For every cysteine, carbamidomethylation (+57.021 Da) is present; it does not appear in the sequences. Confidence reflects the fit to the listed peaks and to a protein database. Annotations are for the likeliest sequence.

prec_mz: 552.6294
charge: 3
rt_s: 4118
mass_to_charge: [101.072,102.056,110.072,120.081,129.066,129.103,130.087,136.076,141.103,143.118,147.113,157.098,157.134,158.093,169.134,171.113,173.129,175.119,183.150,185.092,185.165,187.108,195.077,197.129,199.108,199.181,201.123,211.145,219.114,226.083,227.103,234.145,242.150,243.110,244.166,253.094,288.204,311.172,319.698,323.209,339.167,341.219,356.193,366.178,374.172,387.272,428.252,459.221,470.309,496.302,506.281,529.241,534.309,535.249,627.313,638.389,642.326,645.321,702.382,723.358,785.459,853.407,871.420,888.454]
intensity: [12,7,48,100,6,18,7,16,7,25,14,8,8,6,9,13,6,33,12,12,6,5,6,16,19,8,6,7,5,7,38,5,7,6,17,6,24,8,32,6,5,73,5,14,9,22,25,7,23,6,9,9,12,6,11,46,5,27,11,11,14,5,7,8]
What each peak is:
- 102.06: imm(E)
- 120.08: imm(F)
- 129.10: y1-H2O
- 130.09: y1-NH3
- 147.11: y1
- 157.10: internal-SP-CO
- 169.13: internal-VP-CO
- 171.11: y3++
- 173.13: internal-LS-CO
- 183.15: internal-PL-CO
- 185.09: internal-SP
- 187.11: internal-SV
- 197.13: internal-VP
- 199.11: internal-PE-CO
- 201.12: internal-LS
- 211.15: internal-PL
- 227.10: internal-PE
- 244.17: y2
- 319.70: y6++
- 323.21: y3-H2O
- 341.22: y3
- 374.17: internal-PEF
- 428.25: y4
- 459.22: b3
- 506.28: y9++
- 627.31: b5-H2O
- 638.39: y6
- 645.32: b5
- 785.46: y7
- 853.41: b7-H2O
- 871.42: b7
Peptide: SK(+114.04)ESVPEFPLSPPK (99%)
Bond coverage: 8 of 13
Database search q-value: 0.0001
From protein: Stathmin (STMN1, P16949)
Location: 28-41
Taxon: Homo sapiens
Observed mass: 1654.866 Da
Order taken from the database: S1-E3, S4-V5, P6-E7, P9-L10

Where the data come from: The sample was sourced from Homo sapiens. Conditions of this sample: strain: U2OS; material: cells; treatment: MG132 (proteasome inhibitor); dose: 10 µM; time: 4 h; medium: DMEM with 10% fetal bovine serum; extract: diGly (K-ε-GG) antibody enrichment; fraction: pool P1. Digestion: trypsin. Tandem mass spectra were obtained on Q Exactive by means of HCD fragmentation.